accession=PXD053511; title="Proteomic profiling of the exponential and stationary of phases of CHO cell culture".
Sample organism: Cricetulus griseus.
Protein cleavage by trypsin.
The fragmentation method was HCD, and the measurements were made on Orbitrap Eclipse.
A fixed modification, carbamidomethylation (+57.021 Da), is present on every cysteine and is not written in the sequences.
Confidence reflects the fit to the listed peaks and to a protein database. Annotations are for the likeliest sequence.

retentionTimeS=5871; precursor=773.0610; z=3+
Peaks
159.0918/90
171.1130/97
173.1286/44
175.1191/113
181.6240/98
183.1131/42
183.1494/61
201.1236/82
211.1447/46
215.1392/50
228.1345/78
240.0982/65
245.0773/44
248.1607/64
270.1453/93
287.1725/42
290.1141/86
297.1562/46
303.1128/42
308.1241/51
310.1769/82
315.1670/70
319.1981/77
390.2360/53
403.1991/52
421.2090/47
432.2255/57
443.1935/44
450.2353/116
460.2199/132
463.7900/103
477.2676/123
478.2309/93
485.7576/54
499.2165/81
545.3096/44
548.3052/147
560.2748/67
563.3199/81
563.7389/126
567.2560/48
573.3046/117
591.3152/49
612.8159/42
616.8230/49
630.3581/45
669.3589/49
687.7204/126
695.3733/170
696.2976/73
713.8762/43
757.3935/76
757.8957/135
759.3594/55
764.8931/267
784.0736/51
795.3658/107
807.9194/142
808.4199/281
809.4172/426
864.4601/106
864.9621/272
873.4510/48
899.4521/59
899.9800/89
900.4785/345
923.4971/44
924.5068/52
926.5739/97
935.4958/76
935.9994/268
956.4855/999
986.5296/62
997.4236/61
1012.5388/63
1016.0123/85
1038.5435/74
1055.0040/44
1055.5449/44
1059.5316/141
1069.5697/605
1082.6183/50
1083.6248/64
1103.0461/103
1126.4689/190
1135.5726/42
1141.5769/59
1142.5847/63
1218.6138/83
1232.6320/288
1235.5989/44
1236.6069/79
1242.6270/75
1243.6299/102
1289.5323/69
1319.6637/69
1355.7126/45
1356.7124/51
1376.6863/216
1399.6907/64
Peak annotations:
- y(1), 175.1191
- y(7), 899.4521
- y(8), 1012.5388
- y(9), 1141.5769
- y(10), 1242.6270
- y(11), 1355.7126
- y(12)(2+), 713.8762
- y(13)(2+), 757.3935
- y(14)(2+), 807.9194
- y(15)(2+), 864.4601
- y(16)(2+), 899.9800
- y(17)(2+), 935.4958
- b(2), 201.1236
- y(10)-H2O(2+), 612.8159
- y(11)-H2O(2+), 669.3589
- b(2)-H2O, 183.1131
- b(3)-H2O, 270.1453
- a(2), 173.1286
- y(13)(2+) isotope, 757.8957
- y(9) isotope, 1142.5847
- y(10) isotope, 1243.6299
- y(11) isotope, 1356.7124
Interpretation: LSSCAALTSALTELNHCLSLR
ID confidence: 90%
Elemental formula: C96H165N29O33S2 | Calculated mass: 2316.1566 Da | Mass error: +2.0 ppm | Bond coverage: 13 of 20 | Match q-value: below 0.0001
Likely co-fragmented peptide: GLGSYLFNFASAATK/2 at m/z 773.90, with b(2) 171.1130, b(3) 228.1345, y(2) 248.1607, b(4) 315.1670, y(3) 319.1981, y(4) 390.2360, y(5) 477.2676, b(5) 478.2309, y(6) 548.3052, b(6) 591.3152, y(7) 695.3733, y(8) 809.4172, y(9) 956.4855, y(10) 1069.5697, y(11) 1232.6320, y(12) 1319.6637, y(13) 1376.6863